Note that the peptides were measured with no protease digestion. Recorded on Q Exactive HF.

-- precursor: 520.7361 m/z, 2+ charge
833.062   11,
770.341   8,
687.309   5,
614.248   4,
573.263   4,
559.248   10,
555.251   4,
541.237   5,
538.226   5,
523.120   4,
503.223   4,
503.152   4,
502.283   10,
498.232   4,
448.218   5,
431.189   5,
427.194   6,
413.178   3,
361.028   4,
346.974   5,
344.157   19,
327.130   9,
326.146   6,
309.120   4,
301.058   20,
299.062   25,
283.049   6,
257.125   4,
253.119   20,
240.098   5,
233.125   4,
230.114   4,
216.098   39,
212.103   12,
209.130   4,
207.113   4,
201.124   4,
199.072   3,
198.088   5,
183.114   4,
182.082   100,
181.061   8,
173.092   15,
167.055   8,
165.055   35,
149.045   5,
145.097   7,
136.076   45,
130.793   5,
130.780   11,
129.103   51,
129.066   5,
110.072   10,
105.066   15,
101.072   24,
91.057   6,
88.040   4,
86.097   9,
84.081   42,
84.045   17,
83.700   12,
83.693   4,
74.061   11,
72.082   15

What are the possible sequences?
{"SQQSQQTAY": 0.99}

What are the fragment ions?
imm. T: 74.061
imm. Q-NH3: 84.045
imm. Q: 101.072
imm. Y: 136.076
y1: 182.082
b2-H2O: 198.088
b2-NH3: 199.072
b2: 216.098
y2: 253.119
b3-H2O: 326.146
b3-NH3: 327.130
b3: 344.157
b4-H2O: 413.178
b4: 431.189
b5-H2O: 541.237
b5: 559.248
b6: 687.309
b7-H2O: 770.341